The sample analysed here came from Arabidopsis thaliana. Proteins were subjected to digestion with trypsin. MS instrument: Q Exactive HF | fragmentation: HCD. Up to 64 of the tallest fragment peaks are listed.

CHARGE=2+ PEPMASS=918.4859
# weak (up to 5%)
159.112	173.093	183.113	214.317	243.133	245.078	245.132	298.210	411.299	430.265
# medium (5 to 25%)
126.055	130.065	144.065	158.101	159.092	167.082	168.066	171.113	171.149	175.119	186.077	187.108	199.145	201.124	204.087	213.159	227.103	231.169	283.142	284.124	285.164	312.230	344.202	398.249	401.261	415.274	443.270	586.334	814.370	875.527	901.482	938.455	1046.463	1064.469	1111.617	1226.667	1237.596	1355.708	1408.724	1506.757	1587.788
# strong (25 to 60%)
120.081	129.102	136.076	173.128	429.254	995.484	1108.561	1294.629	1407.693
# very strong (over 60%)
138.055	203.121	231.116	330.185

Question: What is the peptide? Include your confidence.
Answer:
#1 MVVVLGELGGRDEYSLV | 99%

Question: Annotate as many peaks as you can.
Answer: imm Y = 136.076; internal-LG = 171.113; internal-VV-CO = 171.149; internal-SL-CO = 173.128; internal-SL-H2O = 183.113; internal-VV = 199.145; internal-SL = 201.124; a2 = 203.121; y2-H2O = 213.159; b2 = 231.116; y2 = 231.169; internal-EL = 243.133; internal-DE = 245.078; internal-VVV = 298.210; internal-VVL = 312.230; b3 = 330.185; internal-VVVL = 411.299; b4 = 429.254; y8 = 938.455; y9 = 995.484; y10 = 1108.561; b11 = 1111.617; b12 = 1226.667; y11 = 1237.596; y12 = 1294.629; b13 = 1355.708; y13 = 1407.693; y14 = 1506.757; b15-H2O = 1587.788

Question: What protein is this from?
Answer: ATP-citrate synthase beta chain protein 1 (ACLB-1, Q9C522), residues 225 to 241; it is shared, with other genes numbering 1.

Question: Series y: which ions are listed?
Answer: y2, y8, y9, y10, y11, y12, y13 and y14.